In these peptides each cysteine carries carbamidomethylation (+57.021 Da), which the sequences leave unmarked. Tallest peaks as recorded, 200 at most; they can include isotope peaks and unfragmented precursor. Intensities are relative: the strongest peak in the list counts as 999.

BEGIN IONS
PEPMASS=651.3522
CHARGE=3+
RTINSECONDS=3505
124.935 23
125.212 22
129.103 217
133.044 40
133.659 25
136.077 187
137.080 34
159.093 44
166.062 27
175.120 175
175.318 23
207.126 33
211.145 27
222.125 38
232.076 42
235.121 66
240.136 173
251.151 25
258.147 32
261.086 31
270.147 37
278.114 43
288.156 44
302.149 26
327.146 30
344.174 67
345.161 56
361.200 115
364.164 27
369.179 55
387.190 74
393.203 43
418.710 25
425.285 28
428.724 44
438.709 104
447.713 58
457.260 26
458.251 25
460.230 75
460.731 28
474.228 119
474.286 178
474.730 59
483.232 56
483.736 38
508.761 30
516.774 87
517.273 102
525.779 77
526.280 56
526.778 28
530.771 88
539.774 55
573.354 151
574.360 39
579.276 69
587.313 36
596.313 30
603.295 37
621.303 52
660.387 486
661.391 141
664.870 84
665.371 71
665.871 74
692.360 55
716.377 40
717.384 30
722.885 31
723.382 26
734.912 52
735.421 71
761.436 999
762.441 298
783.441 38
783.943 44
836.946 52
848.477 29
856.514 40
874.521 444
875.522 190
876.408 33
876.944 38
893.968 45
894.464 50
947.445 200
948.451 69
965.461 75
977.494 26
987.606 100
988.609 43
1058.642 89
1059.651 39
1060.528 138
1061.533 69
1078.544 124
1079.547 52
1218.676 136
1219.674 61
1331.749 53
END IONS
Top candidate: EKEPHLCALLTSVLWR
Match probability: 99%
PTMs: only the fixed ones
Chemical formula: C88H142N24O24S
Precursor error: -0.1 ppm
Explained intensity: 77%
Bond coverage: 14 of 15
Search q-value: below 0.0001
From protein: Protein purity of essence (LOC113494523, A0A7E5VK81)
Taxon: Trichoplusia ni
Observed mass: 1951.035 Da
Order taken from the database: E1-K2
Fragment assignments: 175.120 is y1, 361.200 is y2, 474.286 is y3, 573.354 is y4, 660.387 is y5, 761.436 is y6, 874.521 is y7, 987.606 is y8, 1058.642 is y9, 1218.676 is y10, 1331.749 is y11, 734.912 is y12(2+), 783.441 is y13(2+), 258.147 is b2, 387.190 is b3, 621.303 is b5, 447.713 is b7(2+), 965.461 is b8, 483.232 is b8(2+), 1078.544 is b9, 539.774 is b9(2+), 596.313 is b10(2+), 344.174 is y2-NH3, 457.260 is y3-NH3, 856.514 is y7-H2O, 240.136 is b2-H2O, 369.179 is b3-H2O, 603.295 is b5-H2O, 302.149 is b5-H2O(2+), 716.377 is b6-H2O, 876.408 is b7-H2O, 438.709 is b7-H2O(2+), 947.445 is b8-H2O, 474.228 is b8-H2O(2+), 1060.528 is b9-H2O, 530.771 is b9-H2O(2+), 587.313 is b10-H2O(2+), 207.126 is PH-CO internal, 232.076 is CA internal, 235.121 is PH internal, 251.151 is HL internal, 270.147 is TSV-H2O internal, 288.156 is TSV internal, 345.161 is LCA internal, 364.164 is EPH internal, 579.276 is PHLCA internal, 692.360 is PHLCAL internal, 133.044 is Imm-C(cam), 159.093 is Imm-W, 474.730 is b8-H2O(2+) iso1, 483.736 is b8(2+) iso1, 574.360 is y4 iso1, 661.391 is y5 iso1, 717.384 is b6-H2O iso1, 762.441 is y6 iso1, 783.943 is y13(2+) iso1, 875.522 is y7 iso1, 948.451 is b8-H2O iso1, 988.609 is y8 iso1, 1059.651 is y9 iso1, 1061.533 is b9-H2O iso1, 1079.547 is b9 iso1, 1219.674 is y10 iso1

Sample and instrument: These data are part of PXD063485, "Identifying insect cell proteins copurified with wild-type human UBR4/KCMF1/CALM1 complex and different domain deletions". Biological source: Trichoplusia ni. Human UBR4/KCMF1/CALM1 E4 ubiquitin ligase complexes (wild type and deletions of the KCMF1 ZZ-DZB domain, the UBR4 BS2 domain or the UBR4 UBL domain) were purified from insect cells. LC-MS identified insect proteins that copurify with the complexes, looking for proteins lost on domain deletion. Digests with three proteases were used to map the native N-termini of the copurified proteins. Each run is a combined search result covering several complex variants. Sample details: strain: High Five cells; material: purified recombinant human UBR4/KCMF1/CALM1 complex with copurified insect proteins; extract: HisTrap affinity and size-exclusion purification. Digest: trypsin. Peptides were fragmented with HCD and the spectra were recorded on Orbitrap Exploris 480.